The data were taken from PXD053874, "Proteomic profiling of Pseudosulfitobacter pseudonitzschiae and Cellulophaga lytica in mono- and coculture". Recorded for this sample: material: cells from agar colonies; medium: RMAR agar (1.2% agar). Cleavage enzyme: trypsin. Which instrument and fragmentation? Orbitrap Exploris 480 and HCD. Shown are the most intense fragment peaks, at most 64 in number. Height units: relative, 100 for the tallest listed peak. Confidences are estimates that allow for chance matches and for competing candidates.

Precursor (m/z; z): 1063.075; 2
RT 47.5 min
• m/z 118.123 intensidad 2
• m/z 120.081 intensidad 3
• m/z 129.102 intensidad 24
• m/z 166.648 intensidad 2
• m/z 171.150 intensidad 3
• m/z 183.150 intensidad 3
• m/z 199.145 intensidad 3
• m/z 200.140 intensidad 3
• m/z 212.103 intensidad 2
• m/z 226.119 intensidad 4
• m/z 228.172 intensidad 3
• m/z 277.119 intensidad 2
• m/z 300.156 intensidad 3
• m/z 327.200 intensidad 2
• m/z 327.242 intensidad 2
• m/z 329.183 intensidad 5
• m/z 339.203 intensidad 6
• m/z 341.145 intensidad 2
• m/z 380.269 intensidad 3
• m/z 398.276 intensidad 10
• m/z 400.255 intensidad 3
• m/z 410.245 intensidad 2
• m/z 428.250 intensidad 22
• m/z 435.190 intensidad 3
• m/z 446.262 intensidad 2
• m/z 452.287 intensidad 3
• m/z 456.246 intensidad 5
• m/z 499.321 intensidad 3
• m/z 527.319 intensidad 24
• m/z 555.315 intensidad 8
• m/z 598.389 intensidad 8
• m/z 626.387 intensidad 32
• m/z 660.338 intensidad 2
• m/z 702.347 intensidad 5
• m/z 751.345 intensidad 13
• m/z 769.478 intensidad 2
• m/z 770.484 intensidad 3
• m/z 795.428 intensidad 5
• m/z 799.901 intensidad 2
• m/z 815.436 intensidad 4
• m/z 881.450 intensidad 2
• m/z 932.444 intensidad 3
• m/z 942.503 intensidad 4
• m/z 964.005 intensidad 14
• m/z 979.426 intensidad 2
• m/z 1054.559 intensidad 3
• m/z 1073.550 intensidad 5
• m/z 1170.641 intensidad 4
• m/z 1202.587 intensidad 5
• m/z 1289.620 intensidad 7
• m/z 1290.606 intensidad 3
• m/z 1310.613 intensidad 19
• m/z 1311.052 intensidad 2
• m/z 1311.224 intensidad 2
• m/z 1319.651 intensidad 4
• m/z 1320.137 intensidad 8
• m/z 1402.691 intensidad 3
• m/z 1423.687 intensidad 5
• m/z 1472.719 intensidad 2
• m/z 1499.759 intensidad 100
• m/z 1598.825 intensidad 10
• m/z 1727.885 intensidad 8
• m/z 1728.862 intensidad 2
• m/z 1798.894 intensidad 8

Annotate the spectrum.
795.428 [y7], 942.503 [y8 +F], 1073.550 [y9 +M], 1202.587 [y10 +E], 1289.620 [y11 +S], 1402.691 [y12 +L], 1499.759 [y13 +P], 1598.825 [y14 +V], 1727.885 [y15 +E], 1798.894 [y16 +A], 964.005 [y17^2 +K], 199.145 [b2 +VV], 327.242 [b3 +K], 398.276 [b4 +A], 527.319 [b5 +E], 626.387 [b6 +V], 380.269 [b4-H2O], 171.150 [a2], 499.321 [a5], 598.389 [a6], 1054.559 [p-NH3^2], 200.140 [KA internal], 228.172 [VK internal], 300.156 [AEV internal], 329.183 [KAE internal], 428.250 [VKAE internal], 120.081 [F immonium]

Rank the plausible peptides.
VVKAEVPLSEMFGYVTSLR
Probability: 0.99

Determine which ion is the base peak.
m/z: 1499.759 | Ion: y13 | Description: the last 13 residues (PLSEMFGYVTSLR), charge 1+